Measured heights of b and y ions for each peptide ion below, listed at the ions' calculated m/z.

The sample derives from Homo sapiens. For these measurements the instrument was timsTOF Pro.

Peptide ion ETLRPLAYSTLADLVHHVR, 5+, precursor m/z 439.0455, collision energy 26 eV
274.187, 52% y2
324.190, 81% y5^2+
380.732, 100% y6^2+
411.246, 31% y3
438.246, 50% y7^2+
500.283, 36% b4
548.305, 75% y4
623.346, 21% b11^2+
647.374, 60% y5
710.420, 43% b6
760.458, 66% y6
781.457, 55% b7
1031.581, 39% y18^2+

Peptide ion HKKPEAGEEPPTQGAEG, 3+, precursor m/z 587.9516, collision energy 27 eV
333.140, 34% y4
394.256, 17% b3
439.230, 100% b8^2+
503.751, 61% b9^2+
552.278, 34% b10^2+
651.328, 4% b12^2+
715.357, 56% b13^2+
743.868, 39% b14^2+
756.352, 52% y8
779.386, 47% b15^2+
877.453, 25% b8
1006.495, 11% b9

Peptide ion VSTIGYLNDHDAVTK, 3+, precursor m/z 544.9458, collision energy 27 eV
248.160, 65% y2
347.229, 39% y3
418.266, 70% y4
450.215, 83% y8^2+
506.757, 72% y9^2+
533.293, 8% y5
588.288, 35% y10^2+
608.286, 6% b11^2+
616.799, 43% y11^2+
670.352, 41% y6
673.341, 60% y12^2+
723.865, 82% y13^2+
767.381, 50% y14^2+
785.379, 100% y7
899.422, 32% y8
1012.506, 47% y9
1232.591, 26% y11

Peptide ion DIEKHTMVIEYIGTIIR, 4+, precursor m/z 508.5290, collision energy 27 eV
288.203, 100% y2
401.287, 40% y3
428.205, 55% b7^2+
477.739, 38% b8^2+
486.256, 59% b4
502.335, 26% y4
559.356, 44% y5
598.803, 50% b10^2+
672.440, 38% y6
680.334, 35% b11^2+
855.403, 25% b7
954.471, 36% b8
1196.598, 17% b10